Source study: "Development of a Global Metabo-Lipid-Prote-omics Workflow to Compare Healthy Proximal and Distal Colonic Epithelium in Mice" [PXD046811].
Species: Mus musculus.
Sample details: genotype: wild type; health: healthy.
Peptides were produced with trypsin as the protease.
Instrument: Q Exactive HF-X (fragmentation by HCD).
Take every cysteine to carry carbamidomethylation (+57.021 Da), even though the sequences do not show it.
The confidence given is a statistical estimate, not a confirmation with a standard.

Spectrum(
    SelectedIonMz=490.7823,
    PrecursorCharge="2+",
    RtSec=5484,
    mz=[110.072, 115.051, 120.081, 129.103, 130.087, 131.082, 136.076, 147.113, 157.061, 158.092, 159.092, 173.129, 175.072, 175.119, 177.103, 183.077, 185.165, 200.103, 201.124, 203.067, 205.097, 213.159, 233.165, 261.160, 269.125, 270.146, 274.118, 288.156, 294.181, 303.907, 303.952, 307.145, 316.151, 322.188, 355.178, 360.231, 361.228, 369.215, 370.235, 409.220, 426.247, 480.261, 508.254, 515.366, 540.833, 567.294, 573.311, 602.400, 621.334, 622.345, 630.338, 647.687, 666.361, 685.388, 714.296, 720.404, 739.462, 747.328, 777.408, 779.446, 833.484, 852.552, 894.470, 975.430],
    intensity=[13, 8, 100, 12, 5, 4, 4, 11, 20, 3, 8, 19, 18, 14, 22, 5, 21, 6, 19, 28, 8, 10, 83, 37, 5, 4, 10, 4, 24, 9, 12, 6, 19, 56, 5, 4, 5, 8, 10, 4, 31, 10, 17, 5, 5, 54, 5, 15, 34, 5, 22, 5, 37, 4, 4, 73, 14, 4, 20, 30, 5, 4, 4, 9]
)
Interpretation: FIVIADFR
Est. probability: 99%
Chemical formula: C48H73N11O11
Explained intensity: 40%
Species: Mus musculus
Measured neutral mass: 979.550 Da
Residues the ladder does not order: A5-D6
Annotation: imm. F = 120.081; a(2) = 233.165; y(6) = 720.404; y(2) = 322.188; b(2) = 261.160; y(5) = 621.334; y(4) = 508.254; y(1) = 175.119; y(7) = 833.484; b(3) = 360.231; y(1)-NH3 = 158.092
Probably co-isolated: SDLVSWFK/2 at m/z 491.26, with y(1) = 147.113; b(2) = 203.067; y(2) = 294.181; b(3) = 316.151; y(3) = 480.261; y(4) = 567.294; y(5) = 666.361; y(6) = 779.446; y(7) = 894.470